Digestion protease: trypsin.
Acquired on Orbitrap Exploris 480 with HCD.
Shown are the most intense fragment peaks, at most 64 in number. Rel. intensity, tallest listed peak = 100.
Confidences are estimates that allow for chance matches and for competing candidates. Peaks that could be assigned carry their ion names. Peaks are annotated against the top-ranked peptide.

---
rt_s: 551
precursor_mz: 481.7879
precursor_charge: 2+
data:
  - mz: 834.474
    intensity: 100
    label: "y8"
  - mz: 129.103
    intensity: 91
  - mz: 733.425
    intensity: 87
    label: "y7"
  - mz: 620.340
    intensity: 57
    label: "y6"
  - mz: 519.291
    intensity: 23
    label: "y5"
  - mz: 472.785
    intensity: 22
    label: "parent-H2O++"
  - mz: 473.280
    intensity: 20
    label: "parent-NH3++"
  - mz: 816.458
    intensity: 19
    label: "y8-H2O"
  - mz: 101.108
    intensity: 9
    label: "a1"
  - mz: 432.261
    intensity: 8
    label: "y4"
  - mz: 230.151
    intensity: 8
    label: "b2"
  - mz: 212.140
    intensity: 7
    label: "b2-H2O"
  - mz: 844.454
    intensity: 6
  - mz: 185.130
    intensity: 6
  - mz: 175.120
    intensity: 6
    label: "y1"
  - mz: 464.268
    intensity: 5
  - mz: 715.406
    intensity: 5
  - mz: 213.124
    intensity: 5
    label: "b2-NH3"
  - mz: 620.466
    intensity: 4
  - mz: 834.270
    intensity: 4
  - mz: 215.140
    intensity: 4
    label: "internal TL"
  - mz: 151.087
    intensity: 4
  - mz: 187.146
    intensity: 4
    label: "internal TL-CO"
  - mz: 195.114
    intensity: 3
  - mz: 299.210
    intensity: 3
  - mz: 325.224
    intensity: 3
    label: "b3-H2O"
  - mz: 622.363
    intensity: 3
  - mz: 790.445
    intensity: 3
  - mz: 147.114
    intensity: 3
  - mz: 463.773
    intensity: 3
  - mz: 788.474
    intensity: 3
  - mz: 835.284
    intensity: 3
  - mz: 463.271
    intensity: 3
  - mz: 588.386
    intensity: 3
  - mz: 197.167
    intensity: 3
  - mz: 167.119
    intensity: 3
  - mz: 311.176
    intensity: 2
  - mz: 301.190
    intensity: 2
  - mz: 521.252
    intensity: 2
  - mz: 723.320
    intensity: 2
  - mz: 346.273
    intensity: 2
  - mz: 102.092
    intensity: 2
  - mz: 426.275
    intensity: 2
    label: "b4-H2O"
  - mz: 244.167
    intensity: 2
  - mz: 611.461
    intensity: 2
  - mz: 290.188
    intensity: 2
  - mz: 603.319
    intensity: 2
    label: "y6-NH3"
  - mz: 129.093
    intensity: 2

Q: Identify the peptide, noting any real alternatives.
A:
#1 KTLTSSLGR	99%

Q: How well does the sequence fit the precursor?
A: The calculated value is m/z 481.7851, and the resulting error is +5.8 ppm.